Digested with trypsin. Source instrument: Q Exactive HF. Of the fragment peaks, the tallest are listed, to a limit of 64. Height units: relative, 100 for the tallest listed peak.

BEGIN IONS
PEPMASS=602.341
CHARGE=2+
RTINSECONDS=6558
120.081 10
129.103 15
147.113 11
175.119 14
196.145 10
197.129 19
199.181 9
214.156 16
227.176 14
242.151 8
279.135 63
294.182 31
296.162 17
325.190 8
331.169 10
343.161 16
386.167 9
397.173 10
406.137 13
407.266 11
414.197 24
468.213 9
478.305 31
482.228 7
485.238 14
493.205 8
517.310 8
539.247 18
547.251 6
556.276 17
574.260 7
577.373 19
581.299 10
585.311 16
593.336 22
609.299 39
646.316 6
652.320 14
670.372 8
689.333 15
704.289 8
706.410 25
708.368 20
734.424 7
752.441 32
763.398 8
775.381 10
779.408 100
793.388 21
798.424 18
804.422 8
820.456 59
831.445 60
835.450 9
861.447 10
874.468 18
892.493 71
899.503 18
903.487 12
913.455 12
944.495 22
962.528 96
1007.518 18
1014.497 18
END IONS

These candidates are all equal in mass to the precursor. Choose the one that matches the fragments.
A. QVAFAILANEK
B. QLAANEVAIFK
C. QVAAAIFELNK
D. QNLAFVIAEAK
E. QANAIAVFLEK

Select B (QLAANEVAIFK).

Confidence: 0.99
Peak annotations: [(120.08, "immonium F"), (129.10, "y1-H2O+"), (147.11, "y1+"), (214.16, "a2+"), (242.15, "b2+"), (294.18, "y2+"), (296.16, "b3-NH3+"), (343.16, "int(NEV)"), (386.17, "int(AANE)"), (407.27, "y3+"), (414.20, "int(ANEV)"), (478.31, "y4+"), (577.37, "y5+"), (593.34, "prec-H2O++"), (609.30, "b6-H2O+"), (706.41, "y6+"), (708.37, "b7-H2O+"), (779.41, "b8-H2O+"), (820.46, "y7+"), (874.47, "y8-NH3+"), (892.49, "b9-H2O+"), (962.53, "y9+")]